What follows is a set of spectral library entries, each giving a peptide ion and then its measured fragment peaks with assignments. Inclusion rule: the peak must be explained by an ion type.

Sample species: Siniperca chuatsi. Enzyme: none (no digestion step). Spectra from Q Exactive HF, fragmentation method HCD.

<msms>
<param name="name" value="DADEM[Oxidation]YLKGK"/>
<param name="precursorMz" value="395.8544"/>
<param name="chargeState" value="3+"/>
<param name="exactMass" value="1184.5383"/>
<moz>102.056 129.102 130.087 136.076 147.113 159.077 186.124 187.071 187.108 204.135 332.230 392.113 433.723 445.313 468.247 500.244 608.378 691.414</moz>
<relInt>125 999 70 207 88 744 75 211 115 252 153 59 138 65 88 81 100 66</relInt>
<label>"imm. E" "y1-H2O" "y1-NH3" "imm. Y" "y1" "a2" "y2-H2O" "b2" "y2-NH3" "y2" "y3" "DEM[Oxidation] internal" "y7-H2O^2" "y4" "y8-CH4SO^2" "y8^2" "y5" "y6-CH4SO"</label>
</msms>
Chance of being right: 99%

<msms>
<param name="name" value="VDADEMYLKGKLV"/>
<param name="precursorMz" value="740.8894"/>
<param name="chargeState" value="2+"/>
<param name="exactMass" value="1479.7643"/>
<moz>102.055 136.076 159.077 186.123 187.072 187.108 215.103 231.170 242.187 245.077 286.140 302.098 314.219 316.114 376.118 401.166 416.287 427.302 431.141 544.382 633.845 657.467 682.351 691.354 820.530 951.570 1080.612</moz>
<relInt>109 179 118 222 220 352 999 276 132 217 210 180 249 179 132 185 187 262 198 293 123 225 127 131 237 158 106</relInt>
<label>"imm. E" "imm. Y" "DA-CO internal" "KG internal" "DA internal" "a2" "b2" "y2" "LK internal" "DE internal" "b3" "DAD internal" "KGK internal" "ADE internal" "DEM internal" "b4" "y4" "LKGK internal" "DADE internal" "y5" "y11^2" "y6" "b12^2" "y12^2" "y7" "y8" "y9"</label>
</msms>
Chance of being right: 99%